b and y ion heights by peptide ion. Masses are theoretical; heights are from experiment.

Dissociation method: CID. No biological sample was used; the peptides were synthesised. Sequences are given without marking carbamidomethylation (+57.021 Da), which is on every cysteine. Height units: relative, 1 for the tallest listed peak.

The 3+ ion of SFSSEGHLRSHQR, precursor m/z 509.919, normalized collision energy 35
- (175.119;0.003) "y1+"
- (220.622;0.001) "y3++"
- (235.108;0.069) "b2+"
- (303.178;0.001) "y2+"
- (322.140;0.014) "b3+"
- (342.188;0.006) "y5++"
- (409.172;0.003) "b4+"
- (423.193;0.001) "b8++"
- (440.236;0.003) "y3+"
- (467.260;0.012) "y7++"
- (495.771;0.059) "y8++"
- (501.244;0.020) "b9++"
- (527.268;0.007) "y4+"
- (538.214;0.004) "b5+"
- (544.760;0.003) "b10++"
- (560.292;0.076) "y9++"
- (595.236;0.006) "b6+"
- (603.808;0.125) "y10++"
- (613.289;0.003) "b11++"
- (647.324;1.000) "y11++"
- (677.318;0.007) "b12++"
- (683.370;0.002) "y5+"
- (720.858;0.016) "y12++"
- (732.295;0.003) "b7+"
- (845.379;0.002) "b8+"
- (1119.577;0.001) "y9+"
- (1225.571;0.001) "b11+"

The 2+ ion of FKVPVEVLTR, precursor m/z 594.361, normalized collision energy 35
- (175.119;0.002) "y1+"
- (276.167;0.250) "y2+"
- (276.171;0.250) "b2+"
- (286.184;0.001) "b5++"
- (375.239;0.354) "b3+"
- (389.251;0.008) "y3+"
- (407.245;0.019) "y7++"
- (456.779;0.061) "y8++"
- (456.781;0.061) "b8++"
- (472.292;0.005) "b4+"
- (488.319;0.017) "y4+"
- (507.305;0.001) "b9++"
- (520.827;0.021) "y9++"
- (571.360;0.008) "b5+"
- (617.362;0.013) "y5+"
- (700.403;0.009) "b6+"
- (716.430;0.013) "y6+"
- (799.471;0.007) "b7+"
- (813.483;1.000) "y7+"
- (912.551;0.339) "y8+"
- (912.555;0.339) "b8+"
- (1013.603;0.004) "b9+"
- (1040.646;0.001) "y9+"

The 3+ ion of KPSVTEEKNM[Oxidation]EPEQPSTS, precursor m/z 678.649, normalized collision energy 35
- (207.098;0.011) "y2+"
- (226.155;0.002) "b2+"
- (294.130;0.003) "y3+"
- (313.187;0.001) "b3+"
- (386.198;0.001) "b7++"
- (391.182;0.154) "y4+"
- (412.255;0.002) "b4+"
- (450.245;0.007) "b8++"
- (507.267;0.004) "b9++"
- (513.303;0.003) "b5+"
- (519.241;0.016) "y5+"
- (580.784;0.032) "b10++"
- (642.346;0.006) "b6+"
- (645.306;0.109) "b11++"
- (648.284;0.008) "y6+"
- (693.832;0.004) "b12++"
- (696.801;0.001) "y12++"
- (745.336;0.060) "y7+"
- (758.353;0.073) "b13++"
- (761.322;0.002) "y13++"
- (771.388;0.007) "b7+"
- (811.846;0.003) "y14++"
- (822.383;1.000) "b14++"
- (861.380;0.001) "y15++"
- (870.909;0.015) "b15++"
- (874.379;0.006) "y8+"
- (899.483;0.005) "b8+"
- (904.896;0.002) "y16++"
- (914.425;0.182) "b16++"
- (953.423;0.004) "y17++"
- (964.949;0.116) "b17++"
- (1013.526;0.001) "b9+"
- (1021.414;0.001) "y9+"
- (1135.457;0.004) "y10+"
- (1160.562;0.001) "b10+"
- (1263.552;0.001) "y11+"
- (1289.604;0.001) "b11+"
- (1622.685;0.001) "y14+"

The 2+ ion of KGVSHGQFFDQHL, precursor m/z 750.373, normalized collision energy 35
- (269.161;0.029) "y2+"
- (285.192;0.006) "b3+"
- (372.224;0.010) "b4+"
- (397.219;0.025) "y3+"
- (421.219;0.003) "b8++"
- (496.235;0.005) "y8++"
- (509.283;0.029) "b5+"
- (512.246;0.019) "y4+"
- (552.267;0.020) "b10++"
- (566.305;0.010) "b6+"
- (608.281;0.025) "y10++"
- (616.296;0.070) "b11++"
- (657.815;0.026) "y11++"
- (659.315;0.038) "y5+"
- (684.826;1.000) "b12++"
- (686.326;0.177) "y12++"
- (806.383;0.023) "y6+"
- (841.432;0.022) "b8+"
- (934.442;0.005) "y7+"
- (988.500;0.043) "b9+"
- (991.463;0.044) "y8+"
- (1103.527;0.177) "b10+"
- (1128.522;0.020) "y9+"
- (1215.554;0.019) "y10+"
- (1231.585;0.064) "b11+"
- (1314.623;0.003) "y11+"
- (1368.644;0.002) "b12+"
- (1371.644;0.040) "y12+"

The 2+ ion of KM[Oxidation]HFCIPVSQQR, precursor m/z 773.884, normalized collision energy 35
- (276.138;0.030) "b2+"
- (303.178;0.054) "y2+"
- (413.197;0.034) "b3+"
- (414.240;0.019) "y7++"
- (417.193;0.009) "b6++"
- (431.236;0.106) "y3+"
- (494.256;0.010) "y8++"
- (515.254;0.025) "b8++"
- (518.268;0.171) "y4+"
- (560.265;0.089) "b4+"
- (567.790;0.013) "y9++"
- (617.337;0.033) "y5+"
- (622.799;0.021) "b10++"
- (636.319;0.645) "y10++"
- (709.837;1.000) "y11++"
- (714.389;0.996) "y6+"
- (720.296;0.111) "b5+"
- (827.473;0.157) "y7+"
- (833.380;0.326) "b6+"
- (930.432;0.008) "b7+"
- (987.504;0.447) "y8+"
- (1029.501;0.094) "b8+"
- (1116.533;0.026) "b9+"
- (1134.572;0.319) "y9+"
- (1244.591;0.023) "b10+"
- (1271.631;0.299) "y10+"
- (1372.650;0.034) "b11+"
- (1418.667;0.005) "y11+"

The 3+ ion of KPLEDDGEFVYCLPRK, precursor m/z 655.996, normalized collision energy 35
- (226.155;0.019) "b2+"
- (257.179;0.002) "y4++"
- (292.158;0.003) "b5++"
- (303.214;0.011) "y2+"
- (337.194;0.036) "y5++"
- (339.239;0.024) "b3+"
- (349.671;0.005) "b6++"
- (378.182;0.003) "b7++"
- (400.267;0.196) "y3+"
- (418.726;0.232) "y6++"
- (442.703;0.009) "b8++"
- (468.260;0.109) "y7++"
- (468.282;0.109) "b4+"
- (513.351;0.175) "y4+"
- (516.238;0.034) "b9++"
- (541.794;0.139) "y8++"
- (565.772;0.045) "b10++"
- (583.309;0.068) "b5+"
- (606.316;0.020) "y9++"
- (634.826;0.175) "y10++"
- (647.304;0.109) "b11++"
- (673.381;0.419) "y5+"
- (692.340;0.129) "y11++"
- (698.336;0.045) "b6+"
- (727.319;0.023) "b12++"
- (749.853;0.091) "y12++"
- (755.357;0.019) "b7+"
- (783.861;0.008) "b13++"
- (814.375;0.351) "y13++"
- (832.387;0.011) "b14++"
- (836.445;0.625) "y6+"
- (870.917;0.299) "y14++"
- (884.400;0.144) "b8+"
- (910.438;0.118) "b15++"
- (919.443;1.000) "y15++"
- (935.513;0.115) "y7+"
- (1031.468;0.232) "b9+"
- (1082.582;0.038) "y8+"
- (1130.536;0.179) "b10+"
- (1211.624;0.003) "y9+"
- (1268.646;0.020) "y10+"
- (1293.600;0.021) "b11+"
- (1383.673;0.005) "y11+"
- (1453.630;0.004) "b12+"
- (1498.699;0.004) "y12+"
- (1566.714;0.002) "b13+"
- (1627.742;0.001) "y13+"

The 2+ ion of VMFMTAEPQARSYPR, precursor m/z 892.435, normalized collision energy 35
- (272.172;0.076) "y2+"
- (378.185;0.132) "b3+"
- (435.235;0.164) "y3+"
- (439.236;0.020) "y7++"
- (487.762;1.000) "y8++"
- (509.225;0.012) "b4+"
- (522.267;0.278) "y4+"
- (552.283;0.122) "y9++"
- (610.273;0.064) "b5+"
- (638.326;0.149) "y11++"
- (675.321;0.057) "b12++"
- (678.368;0.154) "y5+"
- (681.310;0.053) "b6+"
- (703.846;0.117) "y12++"
- (749.405;0.057) "y6+"
- (777.380;0.208) "y13++"
- (805.379;0.081) "b14++"
- (810.352;0.179) "b7+"
- (842.900;0.099) "y14++"
- (877.464;0.252) "y7+"
- (907.405;0.024) "b8+"
- (974.517;0.900) "y8+"
- (1035.464;0.026) "b9+"
- (1103.559;0.042) "y9+"
- (1106.501;0.028) "b10+"
- (1174.596;0.068) "y10+"
- (1262.602;0.158) "b11+"
- (1275.644;0.078) "y11+"
- (1349.634;0.165) "b12+"
- (1406.685;0.013) "y12+"
- (1512.697;0.332) "b13+"
- (1609.750;0.205) "b14+"

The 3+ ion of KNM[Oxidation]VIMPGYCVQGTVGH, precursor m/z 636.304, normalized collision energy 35
- (207.111;0.003) "y4++"
- (213.098;0.046) "y2+"
- (243.145;0.010) "b2+"
- (245.128;0.011) "b4++"
- (299.651;0.033) "y6++"
- (301.670;0.009) "b5++"
- (312.167;0.053) "y3+"
- (349.185;0.037) "y7++"
- (367.190;0.016) "b6++"
- (390.181;0.010) "b3+"
- (413.214;0.050) "y4+"
- (415.717;0.016) "b7++"
- (429.200;0.092) "y8++"
- (444.228;0.029) "b8++"
- (470.236;0.274) "y5+"
- (489.249;0.051) "b4+"
- (510.732;0.045) "y9++"
- (525.759;0.132) "b9++"
- (539.243;0.021) "y10++"
- (587.769;1.000) "y11++"
- (598.294;0.233) "y6+"
- (602.333;0.255) "b5+"
- (605.774;0.262) "b10++"
- (653.289;0.371) "y12++"
- (655.309;0.261) "b11++"
- (697.363;0.199) "y7+"
- (709.831;0.027) "y13++"
- (719.338;0.358) "b12++"
- (733.374;0.510) "b6+"
- (747.849;0.049) "b13++"
- (759.366;0.021) "y14++"
- (798.373;0.082) "b14++"
- (830.426;0.013) "b7+"
- (832.883;0.025) "y15++"
- (847.907;0.049) "b15++"
- (857.393;0.188) "y8+"
- (876.418;0.092) "b16++"
- (887.448;0.058) "b8+"
- (889.905;0.066) "y16++"
- (1020.457;0.021) "y9+"
- (1050.511;0.047) "b9+"
- (1077.478;0.017) "y10+"
- (1174.531;0.035) "y11+"
- (1210.542;0.026) "b10+"
- (1305.571;0.001) "y12+"
- (1309.610;0.022) "b11+"
- (1437.669;0.001) "b12+"
- (1517.724;0.001) "y14+"

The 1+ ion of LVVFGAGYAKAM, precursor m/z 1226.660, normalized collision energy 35
- (349.190;0.005) "y3+"
- (420.228;0.040) "y4+"
- (459.297;0.014) "b4+"
- (516.318;0.014) "b5+"
- (583.291;0.031) "y5+"
- (587.355;0.042) "b6+"
- (640.312;0.073) "y6+"
- (644.377;0.048) "b7+"
- (711.349;0.051) "y7+"
- (768.371;0.100) "y8+"
- (807.440;0.170) "b8+"
- (878.477;0.289) "b9+"
- (915.439;0.209) "y9+"
- (1006.572;0.109) "b10+"
- (1014.508;0.143) "y10+"
- (1077.609;1.000) "b11+"
- (1113.576;0.008) "y11+"

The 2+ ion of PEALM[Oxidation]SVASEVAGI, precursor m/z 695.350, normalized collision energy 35
- (227.103;0.003) "b2+"
- (260.160;0.086) "y3+"
- (298.140;0.025) "b3+"
- (359.229;0.195) "y4+"
- (411.224;0.035) "b4+"
- (488.271;0.087) "y5+"
- (558.259;0.151) "b5+"
- (575.304;0.282) "y6+"
- (645.291;0.094) "b6+"
- (646.341;0.981) "y7+"
- (744.360;1.000) "b7+"
- (745.409;0.348) "y8+"
- (815.397;0.383) "b8+"
- (832.441;0.122) "y9+"
- (902.429;0.090) "b9+"
- (979.477;0.045) "y10+"
- (1031.471;0.220) "b10+"
- (1092.561;0.022) "y11+"
- (1130.540;0.353) "b11+"
- (1163.598;0.003) "y12+"
- (1201.577;0.096) "b12+"
- (1258.598;0.091) "b13+"
- (1292.640;0.003) "y13+"

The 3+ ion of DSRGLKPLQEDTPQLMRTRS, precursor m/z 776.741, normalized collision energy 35
- (260.154;0.010) "y4++"
- (262.151;0.011) "y2+"
- (265.140;0.003) "b5++"
- (329.188;0.013) "b6++"
- (359.167;0.062) "b3+"
- (363.199;0.034) "y3+"
- (382.216;0.027) "y6++"
- (416.189;0.033) "b4+"
- (434.256;0.019) "b8++"
- (446.245;0.016) "y7++"
- (494.771;0.101) "y8++"
- (498.285;0.014) "b9++"
- (519.300;0.044) "y4+"
- (529.273;0.116) "b5+"
- (545.295;1.000) "y9++"
- (562.807;0.088) "b10++"
- (602.809;0.144) "y10++"
- (620.320;0.077) "b11++"
- (650.340;0.071) "y5+"
- (657.368;0.083) "b6+"
- (667.330;0.140) "y11++"
- (670.844;0.126) "b12++"
- (719.370;0.220) "b13++"
- (731.359;0.108) "y12++"
- (787.901;0.024) "y13++"
- (836.428;0.183) "y14++"
- (839.942;0.052) "b15++"
- (867.505;0.046) "b8+"
- (891.483;0.063) "y7+"
- (900.475;0.041) "y15++"
- (905.462;0.049) "b16++"
- (957.017;0.078) "y16++"
- (983.512;0.060) "b17++"
- (985.528;0.285) "y17++"
- (988.536;0.031) "y8+"
- (995.563;0.060) "b9+"
- (1034.036;0.047) "b18++"
- (1063.579;0.067) "y18++"
- (1089.583;0.043) "y9+"
- (1124.606;0.242) "b10+"
- (1204.610;0.023) "y10+"
- (1239.633;0.410) "b11+"
- (1333.653;0.010) "y11+"
- (1340.680;0.025) "b12+"
- (1437.733;0.001) "b13+"
- (1678.876;0.002) "b15+"

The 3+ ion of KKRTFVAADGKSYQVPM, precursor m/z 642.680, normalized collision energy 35
- (207.153;0.001) "b3++"
- (247.111;0.104) "y2+"
- (257.197;0.001) "b2+"
- (331.211;0.001) "b5++"
- (346.180;0.007) "y3+"
- (413.298;0.002) "b3+"
- (416.264;0.003) "b7++"
- (451.782;0.008) "b8++"
- (455.229;0.003) "y8++"
- (474.238;0.003) "y4+"
- (509.296;0.015) "b9++"
- (512.742;0.005) "y9++"
- (514.346;0.003) "b4+"
- (537.806;0.005) "b10++"
- (548.261;0.003) "y10++"
- (583.779;0.015) "y11++"
- (601.854;0.015) "b11++"
- (633.313;0.051) "y12++"
- (637.301;0.001) "y5+"
- (645.370;0.001) "b12++"
- (661.414;0.001) "b5+"
- (724.333;0.001) "y6+"
- (726.902;0.009) "b13++"
- (757.371;0.001) "y14++"
- (760.483;0.004) "b6+"
- (790.931;0.053) "b14++"
- (831.520;0.045) "b7+"
- (835.422;0.002) "y15++"
- (840.465;1.000) "b15++"
- (852.428;0.002) "y7+"
- (899.469;0.007) "y16++"
- (902.557;0.002) "b8+"
- (909.450;0.005) "y8+"
- (1017.584;0.014) "b9+"
- (1024.477;0.004) "y9+"
- (1074.605;0.001) "b10+"
- (1095.514;0.002) "y10+"
- (1166.551;0.001) "y11+"
- (1202.700;0.001) "b11+"